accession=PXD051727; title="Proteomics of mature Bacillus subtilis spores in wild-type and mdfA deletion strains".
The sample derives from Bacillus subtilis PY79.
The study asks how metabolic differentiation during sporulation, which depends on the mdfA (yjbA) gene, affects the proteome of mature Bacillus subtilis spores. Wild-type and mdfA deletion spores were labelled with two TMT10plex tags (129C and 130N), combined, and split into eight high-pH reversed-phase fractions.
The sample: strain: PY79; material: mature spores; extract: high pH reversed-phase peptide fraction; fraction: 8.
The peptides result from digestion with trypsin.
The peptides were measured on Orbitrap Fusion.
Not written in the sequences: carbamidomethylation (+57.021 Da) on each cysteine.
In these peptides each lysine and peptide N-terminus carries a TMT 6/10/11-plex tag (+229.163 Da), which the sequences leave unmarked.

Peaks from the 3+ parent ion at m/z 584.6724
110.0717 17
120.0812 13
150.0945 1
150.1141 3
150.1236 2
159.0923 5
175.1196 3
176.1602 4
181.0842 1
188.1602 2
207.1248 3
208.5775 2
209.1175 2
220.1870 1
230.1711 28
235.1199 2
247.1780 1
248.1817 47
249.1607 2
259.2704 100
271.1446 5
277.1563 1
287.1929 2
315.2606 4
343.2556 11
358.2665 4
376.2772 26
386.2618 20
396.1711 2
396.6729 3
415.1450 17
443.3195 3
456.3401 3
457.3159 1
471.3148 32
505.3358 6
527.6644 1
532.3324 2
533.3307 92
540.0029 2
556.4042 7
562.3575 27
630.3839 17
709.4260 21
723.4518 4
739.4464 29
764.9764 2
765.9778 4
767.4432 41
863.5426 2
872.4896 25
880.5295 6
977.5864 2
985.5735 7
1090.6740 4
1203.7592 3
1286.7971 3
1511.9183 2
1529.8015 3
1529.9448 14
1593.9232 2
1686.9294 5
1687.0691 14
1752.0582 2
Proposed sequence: GVFPHLYFWK, probability 99%
Modifications: only the fixed ones | Elemental formula: C84[13C]8H128N16[15N]2O16 | Error: -0.6 ppm | Matched intensity: 54% | Bond coverage: 9 of 9 | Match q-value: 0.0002 | Protein: Uncharacterized oxidoreductase YuiH (yuiH, O32103) | Precursor neutral mass: 1750.995 Da
Matched peaks: 110.07 (Imm-H) | 120.08 (Imm-F) | 159.09 (Imm-W) | 207.12 (PH-CO internal) | 230.17 (intact tag) | 235.12 (PH internal) | 249.16 (LY-CO internal) | 277.16 (LY internal) | 287.19 (b1+) | 358.27 (a2+) | 376.28 (y1+) | 386.26 (b2+) | 505.34 (a3+) | 533.33 (b3+) | 562.36 (y2+) | 630.38 (b4+) | 709.43 (y3+) | 739.45 (a5+) | 767.44 (b5+) | 872.49 (y4+) | 880.53 (b6+) | 985.57 (y5+)